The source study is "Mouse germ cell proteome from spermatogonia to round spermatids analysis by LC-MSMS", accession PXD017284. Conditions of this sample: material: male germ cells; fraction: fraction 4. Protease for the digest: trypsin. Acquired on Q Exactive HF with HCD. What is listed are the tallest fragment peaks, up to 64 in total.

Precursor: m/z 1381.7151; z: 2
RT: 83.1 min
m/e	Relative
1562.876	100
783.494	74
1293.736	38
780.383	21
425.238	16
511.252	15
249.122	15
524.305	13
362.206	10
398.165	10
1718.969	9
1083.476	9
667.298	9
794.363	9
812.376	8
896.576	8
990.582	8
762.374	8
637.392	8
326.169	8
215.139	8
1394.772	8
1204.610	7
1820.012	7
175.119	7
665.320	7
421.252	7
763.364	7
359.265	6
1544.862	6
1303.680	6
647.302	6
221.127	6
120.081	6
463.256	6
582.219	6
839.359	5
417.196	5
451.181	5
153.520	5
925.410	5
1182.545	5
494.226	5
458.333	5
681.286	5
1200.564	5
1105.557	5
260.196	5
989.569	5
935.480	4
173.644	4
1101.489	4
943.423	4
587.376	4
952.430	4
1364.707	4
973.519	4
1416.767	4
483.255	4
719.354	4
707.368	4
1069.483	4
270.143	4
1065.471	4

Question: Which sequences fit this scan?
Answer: TFITSDFMTGVPATPGNEIPVEVVLK
P(correct): 0.99

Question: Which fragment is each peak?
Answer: 120.081 [F immonium] | 215.139 [IT internal] | 221.127 [a2] | 249.122 [b2] | 260.196 [y2] | 270.143 [PAT internal] | 326.169 [PVE internal] | 359.265 [y3] | 362.206 [b3] | 398.165 [PGNE internal] | 417.196 [ITSD internal] | 425.238 [PVEV internal] | 451.181 [TSDF internal] | 458.333 [y4] | 463.256 [b4] | 511.252 [PGNEI internal] | 524.305 [PVEVV internal] | 587.376 [y5] | 637.392 [PVEVVL internal] | 647.302 [b6-H2O] | 665.320 [b6] | 783.494 [y7] | 794.363 [b7-H2O] | 812.376 [b7] | 896.576 [y8] | 925.410 [b8-H2O] | 943.423 [b8] | 1083.476 [b10-H2O] | 1101.489 [b10] | 1182.545 [b11-H2O] | 1200.564 [b11] | 1293.736 [y12] | 1394.772 [y13] | 1544.862 [y15-H2O] | 1562.876 [y15] | 1718.969 [y17] | 1820.012 [y18]

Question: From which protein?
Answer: GMP synthase [glutamine-hydrolyzing] (Gmps, Q3THK7), residues 639 to 664.

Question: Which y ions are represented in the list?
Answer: y2, y3, y4, y5, y7, y8, y12, y13, y15, y17 and y18.